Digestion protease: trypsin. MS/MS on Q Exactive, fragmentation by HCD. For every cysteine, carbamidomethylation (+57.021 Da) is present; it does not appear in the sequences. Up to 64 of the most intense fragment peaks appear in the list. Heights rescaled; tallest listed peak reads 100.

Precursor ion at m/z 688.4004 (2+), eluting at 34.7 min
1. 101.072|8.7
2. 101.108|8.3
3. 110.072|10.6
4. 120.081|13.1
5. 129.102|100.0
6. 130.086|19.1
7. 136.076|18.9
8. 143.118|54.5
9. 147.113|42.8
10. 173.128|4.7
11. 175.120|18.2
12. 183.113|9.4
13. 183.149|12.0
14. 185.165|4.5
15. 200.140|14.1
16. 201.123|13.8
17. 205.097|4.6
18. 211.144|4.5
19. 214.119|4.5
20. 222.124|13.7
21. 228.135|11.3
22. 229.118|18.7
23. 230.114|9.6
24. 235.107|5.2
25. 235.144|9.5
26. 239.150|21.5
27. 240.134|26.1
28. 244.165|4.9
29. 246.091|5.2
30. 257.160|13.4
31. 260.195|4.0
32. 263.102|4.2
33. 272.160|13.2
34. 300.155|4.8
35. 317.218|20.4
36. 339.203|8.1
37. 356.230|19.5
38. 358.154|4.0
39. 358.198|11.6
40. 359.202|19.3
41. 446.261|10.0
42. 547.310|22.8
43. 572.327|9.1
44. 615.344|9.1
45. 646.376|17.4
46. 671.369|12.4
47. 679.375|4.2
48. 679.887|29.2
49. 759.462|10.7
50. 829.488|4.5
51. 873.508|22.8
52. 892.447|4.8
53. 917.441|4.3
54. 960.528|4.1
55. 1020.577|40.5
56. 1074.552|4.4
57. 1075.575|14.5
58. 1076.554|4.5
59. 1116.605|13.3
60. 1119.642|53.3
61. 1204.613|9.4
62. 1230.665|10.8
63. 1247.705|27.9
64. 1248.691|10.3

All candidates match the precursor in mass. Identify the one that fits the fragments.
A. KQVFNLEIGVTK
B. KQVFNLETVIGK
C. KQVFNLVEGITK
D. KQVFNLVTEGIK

D, namely KQVFNLVTEGIK. Count of matched b and y ions: 10 for A, 12 for B, 12 for C and 16 for D.

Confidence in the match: high
Fragment matches:
  147.11 y1 +K
  260.20 y2 +I
  317.22 y3 +G
  446.26 y4 +E
  547.31 y5 +T
  646.38 y6 +V
  759.46 y7 +L
  873.51 y8 +N
  1020.58 y9 +F
  1119.64 y10 +V
  1247.71 y11 +Q
  257.16 b2 +KQ
  356.23 b3 +V
  829.49 b7
  1116.61 b10 +TEG
  615.34 b11++ +I
  129.10 y1-H2O
  130.09 y1-NH3
  1230.67 y11-NH3
  239.15 b2-H2O
  240.13 b2-NH3
  339.20 b3-NH3
  101.11 a1
  679.89 parent-NH3++
  173.13 internal VT-CO
  183.11 internal VT-H2O
  200.14 internal QV-CO
  201.12 internal VT
  228.14 internal QV
  300.16 internal EGI
  101.07 imm Q
  120.08 imm F